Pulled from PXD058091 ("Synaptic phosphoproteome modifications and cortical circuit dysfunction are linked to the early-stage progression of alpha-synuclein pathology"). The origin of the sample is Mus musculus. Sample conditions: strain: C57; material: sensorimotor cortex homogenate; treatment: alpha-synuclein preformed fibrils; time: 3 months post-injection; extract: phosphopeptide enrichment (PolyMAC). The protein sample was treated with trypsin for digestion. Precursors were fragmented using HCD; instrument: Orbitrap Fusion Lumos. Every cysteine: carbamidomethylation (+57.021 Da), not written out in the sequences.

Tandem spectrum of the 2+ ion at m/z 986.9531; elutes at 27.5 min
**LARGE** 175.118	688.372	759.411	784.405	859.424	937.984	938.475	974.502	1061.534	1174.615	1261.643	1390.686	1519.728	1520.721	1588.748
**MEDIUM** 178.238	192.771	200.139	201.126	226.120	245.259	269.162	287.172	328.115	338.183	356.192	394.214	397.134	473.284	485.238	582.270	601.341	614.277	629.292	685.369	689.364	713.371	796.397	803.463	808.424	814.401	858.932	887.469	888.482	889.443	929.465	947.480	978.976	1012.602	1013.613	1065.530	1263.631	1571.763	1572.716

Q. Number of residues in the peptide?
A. Residue count: 19.

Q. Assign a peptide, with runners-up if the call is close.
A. SAKS(ph)EESLSSQASGAGLQR [0.99]

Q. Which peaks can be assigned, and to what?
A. 175.12 = y1, 473.28 = y4, 601.34 = y6, 688.37 = y7, 759.41 = y8, 887.47 = y9, 974.50 = y10, 1061.53 = y11, 1174.62 = y12, 1261.64 = y13, 1390.69 = y14, 1519.73 = y15, 287.17 = b3, 1588.75 = y16-H3PO4, 858.93 = y17-H3PO4(2+), 269.16 = b3-H2O, 356.19 = b4-H3PO4, 485.24 = b5-H3PO4, 614.28 = b6-H3PO4, 814.40 = b8-H3PO4, 200.14 = internal AK, 1520.72 = y15 iso1

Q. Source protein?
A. Rho GTPase-activating protein 33 (Arhgap33, Q80YF9), residues 657 to 675.

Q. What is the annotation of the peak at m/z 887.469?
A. m/z 887.469 represents y9, namely the last 9 residues (QASGAGLQR), charge 1+.

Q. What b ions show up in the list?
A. b3.

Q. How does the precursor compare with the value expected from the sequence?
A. Taking 986.9522 as the calculated m/z, the error equals +0.9 ppm.